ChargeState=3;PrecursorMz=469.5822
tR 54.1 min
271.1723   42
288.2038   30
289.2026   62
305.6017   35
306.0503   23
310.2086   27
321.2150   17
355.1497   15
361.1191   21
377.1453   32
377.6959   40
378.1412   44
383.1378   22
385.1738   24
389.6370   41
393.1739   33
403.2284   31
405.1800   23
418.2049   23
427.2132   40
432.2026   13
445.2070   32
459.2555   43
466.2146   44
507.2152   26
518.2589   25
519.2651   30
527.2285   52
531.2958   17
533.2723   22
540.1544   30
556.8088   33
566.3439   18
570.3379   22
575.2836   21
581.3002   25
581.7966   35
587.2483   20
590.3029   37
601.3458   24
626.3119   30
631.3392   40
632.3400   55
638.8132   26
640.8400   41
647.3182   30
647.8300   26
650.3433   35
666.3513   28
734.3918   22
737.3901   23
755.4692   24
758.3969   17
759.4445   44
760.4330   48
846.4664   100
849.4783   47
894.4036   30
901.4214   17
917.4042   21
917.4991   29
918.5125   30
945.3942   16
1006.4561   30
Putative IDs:
  LNDFASKLDDIR (very high, 99%)
Matched intensity: 29% | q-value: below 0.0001 | Protein match: DUF4270 domain-containing protein (SAMN05444388_10815, A0A1M5R535) | Organism: Flavobacterium johnsoniae | Measured neutral mass: 1405.725 Da | Order not fixed by the main ion series: D3-F4, I11-R12
Assignments: {"y2": 288.2038, "y3": 403.2284, "y4": 518.2589, "y5": 631.3392, "y6": 759.4445, "y7": 846.4664, "y8": 917.4991, "y8 2+": 459.2555, "y10 2+": 590.3029, "y11 2+": 647.3182, "y2-NH3": 271.1723, "y10-H2O 2+": 581.3002, "y10-NH3 2+": 581.7966, "y11-NH3 2+": 638.8132, "b7-H2O": 758.3969, "int NDF": 377.1453}

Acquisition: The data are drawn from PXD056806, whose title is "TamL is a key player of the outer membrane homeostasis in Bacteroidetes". organism=Flavobacterium johnsoniae. Conditions of this sample: medium: CYE medium. Digestion was done with trypsin. MS instrument: timsTOF Pro.